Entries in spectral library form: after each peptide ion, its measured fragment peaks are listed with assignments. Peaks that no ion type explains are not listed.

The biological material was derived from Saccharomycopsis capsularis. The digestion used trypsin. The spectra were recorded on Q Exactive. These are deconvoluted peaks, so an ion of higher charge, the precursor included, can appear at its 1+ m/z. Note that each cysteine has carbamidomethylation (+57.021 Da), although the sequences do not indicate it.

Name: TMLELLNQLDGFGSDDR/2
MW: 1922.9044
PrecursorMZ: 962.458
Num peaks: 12
102.055 15 immonium E
120.081 26 immonium F
175.118 35 y1
205.100 73 a2
233.096 100 b2
243.134 45 internal LE
290.146 47 y2
346.178 23 b3
475.222 18 b4
549.223 42 y5
753.310 54 y7
868.342 23 y8
Confidence in the match: 99%

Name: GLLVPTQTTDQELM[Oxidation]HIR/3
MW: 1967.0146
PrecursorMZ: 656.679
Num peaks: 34
101.071 11 immonium Q
102.055 5 immonium E
110.072 5 immonium H
143.118 46 a2
171.112 58 b2
175.119 18 y1
181.097 7 internal PT-H2O
197.129 4 internal VP
199.107 8 internal PT
199.180 12 internal LL-CO
212.103 4 internal TQ-H2O
227.175 5 internal LL
230.113 9 internal TQ
284.196 100 b3
288.203 9 y2
309.155 16 internal PTQ-H2O
327.164 8 internal PTQ
355.269 5 a4
383.265 4 b4
425.260 14 y3
508.299 10 y4-CH4SO
572.293 7 y4
621.379 7 y5-CH4SO
744.865 8 y12^2+
814.414 7 y6
942.471 13 y7
1057.505 5 y8
1158.555 6 y9
1195.597 7 y10-CH4SO
1259.601 7 y10
1370.633 19 y11-NH3
1521.757 23 y13-CH4SO
1567.732 10 y13-H2O
1585.758 58 y13
Confidence in the match: 99%

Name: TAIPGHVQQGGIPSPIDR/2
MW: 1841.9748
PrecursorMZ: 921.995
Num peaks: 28
110.071 18 immonium H
112.087 2 immonium R-NH3
145.097 5 a2
155.081 2 b2-H2O
173.091 11 b2
175.118 18 y1
209.139 3 internal HV-CO
237.134 4 internal HV
286.176 2 b3
290.144 2 y2
292.139 13 internal PGH
391.207 11 internal PGHV
500.279 7 y4
519.267 2 internal PGHVQ
647.323 2 internal PGHVQQ
667.336 3 y6-NH3
684.366 27 y6
836.446 4 y8-H2O
854.465 6 y8
911.486 19 y9
1022.507 2 y10-NH3
1039.542 9 y10
1150.569 5 y11-NH3
1167.606 13 y11
1266.667 8 y12
1403.722 11 y13
1539.787 5 y15-H2O
1557.805 100 y15
Confidence in the match: 99%